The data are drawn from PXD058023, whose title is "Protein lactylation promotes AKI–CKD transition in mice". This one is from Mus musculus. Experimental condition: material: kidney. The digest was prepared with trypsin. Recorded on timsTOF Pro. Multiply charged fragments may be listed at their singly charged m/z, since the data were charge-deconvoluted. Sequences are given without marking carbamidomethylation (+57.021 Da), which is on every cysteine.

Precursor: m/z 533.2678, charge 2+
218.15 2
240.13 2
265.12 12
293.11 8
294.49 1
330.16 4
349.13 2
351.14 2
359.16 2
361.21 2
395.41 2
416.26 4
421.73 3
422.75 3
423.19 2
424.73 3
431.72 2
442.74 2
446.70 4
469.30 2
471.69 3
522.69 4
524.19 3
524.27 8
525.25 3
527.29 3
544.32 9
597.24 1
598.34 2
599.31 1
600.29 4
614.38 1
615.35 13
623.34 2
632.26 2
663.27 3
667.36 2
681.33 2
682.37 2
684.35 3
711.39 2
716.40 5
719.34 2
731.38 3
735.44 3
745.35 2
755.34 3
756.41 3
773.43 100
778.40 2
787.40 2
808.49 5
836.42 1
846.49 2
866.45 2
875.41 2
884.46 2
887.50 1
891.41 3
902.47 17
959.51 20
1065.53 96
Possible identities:
1. YEGTAQIQR 0.99
Monoisotopic mass: 1064.5251 Da
Share of listed intensity explained: 71%
Cleavages seen: 7 of 8
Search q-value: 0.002
Protein's organism: Mus musculus
Peptide ends: one end was not made by the enzyme
Order not shown by the fragments: I7-Q8
Interpreted peaks: 265.12 = a2, 293.11 = b2, 359.16 = internal EGTA, 416.26 = y3, 524.27 = p-H2O²⁺, 527.29 = y4-NH3, 544.32 = y4, 598.34 = y5-NH3, 615.35 = y5, 632.26 = b6-H2O, 716.40 = y6, 745.35 = b7-H2O, 756.41 = y7-NH3, 773.43 = y7, 884.46 = y8-H2O, 891.41 = b8, 902.47 = y8, 1065.53 = p